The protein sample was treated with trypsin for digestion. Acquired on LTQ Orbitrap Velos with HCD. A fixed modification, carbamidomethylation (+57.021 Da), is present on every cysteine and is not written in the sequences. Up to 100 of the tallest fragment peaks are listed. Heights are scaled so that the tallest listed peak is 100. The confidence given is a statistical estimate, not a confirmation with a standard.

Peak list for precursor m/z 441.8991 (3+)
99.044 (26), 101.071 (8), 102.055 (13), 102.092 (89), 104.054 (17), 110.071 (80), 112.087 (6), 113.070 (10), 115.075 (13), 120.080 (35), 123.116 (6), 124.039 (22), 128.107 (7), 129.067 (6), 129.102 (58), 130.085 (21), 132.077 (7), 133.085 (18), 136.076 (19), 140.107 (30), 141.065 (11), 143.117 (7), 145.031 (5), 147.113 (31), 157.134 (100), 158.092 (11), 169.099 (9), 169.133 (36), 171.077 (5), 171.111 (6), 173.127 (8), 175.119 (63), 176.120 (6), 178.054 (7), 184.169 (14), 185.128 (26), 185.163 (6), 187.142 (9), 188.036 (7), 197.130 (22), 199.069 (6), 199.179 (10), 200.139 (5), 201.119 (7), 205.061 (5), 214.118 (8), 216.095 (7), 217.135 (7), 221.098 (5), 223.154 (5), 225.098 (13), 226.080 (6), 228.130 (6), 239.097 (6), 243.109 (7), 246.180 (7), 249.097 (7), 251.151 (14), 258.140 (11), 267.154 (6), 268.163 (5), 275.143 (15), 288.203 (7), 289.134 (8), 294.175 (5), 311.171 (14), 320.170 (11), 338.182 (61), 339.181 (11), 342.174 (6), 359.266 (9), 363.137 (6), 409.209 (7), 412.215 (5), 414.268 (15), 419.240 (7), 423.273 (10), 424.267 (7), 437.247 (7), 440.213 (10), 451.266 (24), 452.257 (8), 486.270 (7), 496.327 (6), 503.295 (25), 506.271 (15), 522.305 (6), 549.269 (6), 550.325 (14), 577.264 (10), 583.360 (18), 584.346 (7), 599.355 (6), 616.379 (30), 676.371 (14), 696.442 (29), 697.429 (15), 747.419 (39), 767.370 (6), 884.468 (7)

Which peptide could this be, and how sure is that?
PVNEHMLNTIR
Certainty: 99%

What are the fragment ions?
102.055 imm E; 104.054 imm M; 110.071 imm H; 112.087 imm R-NH3; 158.092 y1-NH3; 169.133 a2; 175.119 y1; 176.120 y1 13C; 197.130 b2; 288.203 y2; 311.171 b3; 440.213 b4; 486.270 y4-NH3; 503.295 y4; 599.355 y5-NH3; 616.379 y5; 747.419 y6; 884.468 y7

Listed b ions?
b2, b3 and b4.

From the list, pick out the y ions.
y1, y2, y4, y5, y6 and y7.

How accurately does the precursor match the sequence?
Against the calculated m/z of 441.8994, the error is -0.8 ppm.